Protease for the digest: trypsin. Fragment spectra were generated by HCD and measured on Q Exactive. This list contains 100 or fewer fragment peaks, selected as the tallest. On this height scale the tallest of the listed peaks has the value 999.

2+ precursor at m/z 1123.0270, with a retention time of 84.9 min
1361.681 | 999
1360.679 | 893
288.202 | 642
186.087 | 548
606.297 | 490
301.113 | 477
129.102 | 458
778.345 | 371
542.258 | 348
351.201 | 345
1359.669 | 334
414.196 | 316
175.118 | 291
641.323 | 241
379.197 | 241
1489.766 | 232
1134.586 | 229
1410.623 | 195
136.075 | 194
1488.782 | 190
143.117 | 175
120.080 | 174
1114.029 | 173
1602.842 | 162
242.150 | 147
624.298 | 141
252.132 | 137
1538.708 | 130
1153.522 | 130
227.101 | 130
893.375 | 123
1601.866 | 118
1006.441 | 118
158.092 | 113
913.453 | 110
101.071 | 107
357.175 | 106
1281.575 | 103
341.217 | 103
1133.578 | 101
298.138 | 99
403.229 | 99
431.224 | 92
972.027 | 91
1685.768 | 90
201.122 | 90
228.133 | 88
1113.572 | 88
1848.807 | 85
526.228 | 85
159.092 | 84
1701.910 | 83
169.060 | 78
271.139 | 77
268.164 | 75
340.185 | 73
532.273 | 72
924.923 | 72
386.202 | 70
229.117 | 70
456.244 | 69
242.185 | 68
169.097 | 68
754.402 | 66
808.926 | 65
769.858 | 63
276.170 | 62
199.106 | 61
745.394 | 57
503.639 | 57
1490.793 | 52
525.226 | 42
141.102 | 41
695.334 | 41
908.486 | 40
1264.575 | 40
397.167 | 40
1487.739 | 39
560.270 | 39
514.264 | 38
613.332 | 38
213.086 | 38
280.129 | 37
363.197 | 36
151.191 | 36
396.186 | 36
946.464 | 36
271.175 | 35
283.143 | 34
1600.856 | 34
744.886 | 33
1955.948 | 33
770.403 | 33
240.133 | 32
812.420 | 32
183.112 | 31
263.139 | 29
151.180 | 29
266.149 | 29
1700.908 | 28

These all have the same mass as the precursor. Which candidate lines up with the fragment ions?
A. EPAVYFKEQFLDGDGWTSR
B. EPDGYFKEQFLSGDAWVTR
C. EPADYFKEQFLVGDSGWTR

Chosen: A (EPAVYFKEQFLDGDGWTSR).

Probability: 0.99
Explained peaks: 101.07 is Imm-Q, 120.08 is Imm-F, 136.08 is Imm-Y, 158.09 is y1-NH3, 159.09 is Imm-W, 175.12 is y1, 199.11 is a2, 227.10 is b2, 268.16 is int PAV, 280.13 is b3-H2O, 298.14 is b3, 363.20 is y3, 379.20 is b4-H2O, 386.20 is int KEQ, 431.22 is int PAVY, 532.27 is a5, 542.26 is b5-H2O, 560.27 is b5, 606.30 is y5, 769.86 is y13 2+, 778.35 is y7, 893.38 is y8, 924.92 is y15 2+, 946.46 is b8-H2O, 1006.44 is y9, 1114.03 is precursor-H2O 2+, 1153.52 is y10, 1281.58 is y11, 1410.62 is y12, 1538.71 is y13, 1685.77 is y14